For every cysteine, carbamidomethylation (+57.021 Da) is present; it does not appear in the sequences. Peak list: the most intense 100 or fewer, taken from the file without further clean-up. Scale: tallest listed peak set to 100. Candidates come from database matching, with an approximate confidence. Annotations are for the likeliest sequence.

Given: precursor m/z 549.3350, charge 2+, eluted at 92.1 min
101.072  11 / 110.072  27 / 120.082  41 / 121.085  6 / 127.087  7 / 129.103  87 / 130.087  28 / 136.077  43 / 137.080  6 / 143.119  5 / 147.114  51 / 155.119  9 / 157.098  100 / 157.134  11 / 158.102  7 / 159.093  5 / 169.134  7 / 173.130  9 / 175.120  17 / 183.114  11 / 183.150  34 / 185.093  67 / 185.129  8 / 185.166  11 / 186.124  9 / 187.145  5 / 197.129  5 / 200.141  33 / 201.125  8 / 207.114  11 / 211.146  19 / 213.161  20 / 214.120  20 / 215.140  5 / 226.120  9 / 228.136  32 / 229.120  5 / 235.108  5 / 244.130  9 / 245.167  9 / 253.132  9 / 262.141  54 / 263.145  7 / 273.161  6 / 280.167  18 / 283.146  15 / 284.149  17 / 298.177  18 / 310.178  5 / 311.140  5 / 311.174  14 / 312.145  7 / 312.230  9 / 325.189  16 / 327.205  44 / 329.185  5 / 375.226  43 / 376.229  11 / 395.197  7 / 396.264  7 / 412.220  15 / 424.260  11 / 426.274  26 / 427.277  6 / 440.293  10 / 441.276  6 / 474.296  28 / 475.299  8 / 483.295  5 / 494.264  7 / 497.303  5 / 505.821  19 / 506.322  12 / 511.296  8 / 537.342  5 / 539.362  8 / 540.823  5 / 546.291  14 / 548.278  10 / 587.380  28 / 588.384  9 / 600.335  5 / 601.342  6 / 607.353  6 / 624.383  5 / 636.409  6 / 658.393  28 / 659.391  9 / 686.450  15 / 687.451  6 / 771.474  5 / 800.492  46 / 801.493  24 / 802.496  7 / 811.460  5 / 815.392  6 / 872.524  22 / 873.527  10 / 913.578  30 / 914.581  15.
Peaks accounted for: y1 = 147.114, y2 = 262.141, y3 = 375.226, y4 = 474.296, y5 = 587.380, y6 = 686.450, y7 = 800.492, y8 = 913.578, y9 2+ = 505.821, b2 = 185.093, b3 = 298.177, b4 = 412.220, b5 = 511.296, y1-H2O = 129.103, y1-NH3 = 130.087, y2-H2O = 244.130, y9-NH3 2+ = 497.303, b3-H2O = 280.167, b4-NH3 = 395.197, b5-NH3 = 494.264, b6-NH3 = 607.353, a2 = 157.098, a5 = 483.295, precursor-NH3 2+ = 540.823, internal PL-CO = 183.150, internal VL-CO = 185.166, internal NV-CO = 186.124, internal LN-CO = 200.141, internal ID-CO = 201.125, internal PL = 211.146, internal VL = 213.161, internal NV = 214.120, internal LN = 228.136, internal ID = 229.120, internal VLV = 312.230, internal PLN = 325.189, internal LNV = 327.205, internal PLNV = 424.260, internal NVLV = 426.274, internal LNVL = 440.293, internal LVID = 441.276, internal PLNVL = 537.342, internal PLNVLV = 636.409, a2 M+1 = 158.102, y2 M+1 = 263.145, y3 M+1 = 376.229, internal NVLV M+1 = 427.277, y4 M+1 = 475.299, y9 2+ M+1 = 506.322, y5 M+1 = 588.384, y6 M+1 = 687.451, y7 M+1 = 801.493, y7 M+2 = 802.496, y8 M+1 = 914.581
Best match: SPLNVLVIDK (secure, 99%)
Modified residues: none
Error: +5.7 ppm
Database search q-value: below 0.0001
Protein's organism: Candida albicans
Order taken from the database: none

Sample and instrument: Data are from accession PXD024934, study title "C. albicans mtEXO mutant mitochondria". Species sampled: Candida albicans. Enzyme: trypsin. Note that the data were acquired on LTQ Orbitrap Elite with HCD fragmentation.